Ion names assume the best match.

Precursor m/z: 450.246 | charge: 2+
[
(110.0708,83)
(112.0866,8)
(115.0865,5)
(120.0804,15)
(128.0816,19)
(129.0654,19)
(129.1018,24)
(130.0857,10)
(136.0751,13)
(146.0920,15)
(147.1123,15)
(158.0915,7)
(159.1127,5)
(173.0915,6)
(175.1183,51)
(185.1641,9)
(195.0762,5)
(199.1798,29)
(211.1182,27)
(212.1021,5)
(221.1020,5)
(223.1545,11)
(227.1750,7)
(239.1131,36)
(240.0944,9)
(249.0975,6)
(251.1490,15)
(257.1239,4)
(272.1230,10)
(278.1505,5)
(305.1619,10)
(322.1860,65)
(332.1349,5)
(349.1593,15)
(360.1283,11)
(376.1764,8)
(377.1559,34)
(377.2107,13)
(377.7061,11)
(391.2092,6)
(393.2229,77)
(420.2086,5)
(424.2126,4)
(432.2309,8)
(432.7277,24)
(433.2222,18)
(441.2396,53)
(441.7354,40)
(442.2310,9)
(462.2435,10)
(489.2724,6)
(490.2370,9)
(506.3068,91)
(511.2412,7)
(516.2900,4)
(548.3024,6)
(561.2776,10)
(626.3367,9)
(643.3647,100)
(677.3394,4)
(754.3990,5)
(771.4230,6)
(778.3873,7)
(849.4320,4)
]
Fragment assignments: 175.1183 y1; 322.1860 y2; 393.2229 y3; 506.3068 y4; 643.3647 y5; 771.4230 y6; 257.1239 b2; 158.0915 y1-17; 305.1619 y2-17; 626.3367 y5-17; 754.3990 y6-17; 377.7061 y6-17^2; 239.1131 b2-18; 240.0944 b2-17; 377.1559 b3-17; 490.2370 b4-17; 561.2776 b5-17; 441.2396 p-18^2; 441.7354 p-17^2; 223.1545 int(HL-28); 251.1490 int(HL); 110.0708 imm. H; 112.0866 imm. R-17; 120.0804 imm. F
Top hit: QQHLAFR
Confidence: very strong, 99%
PTMs: none
Elemental formula: C40H62N14O10
Calculated mass: 898.4773 Da
Explained intensity: 65%
Cleavages seen: 6 of 6
Taxon: Homo sapiens
Neutral mass: 898.477 Da

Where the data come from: Sample: Homo sapiens. Sample details: strain: A549; material: cell lysate immunoprecipitate; genotype: FGFR3 overexpression; extract: anti-FLAG immunoprecipitation. Proteins were subjected to digestion with trypsin. Spectra from Orbitrap Exploris 480, fragmentation method HCD.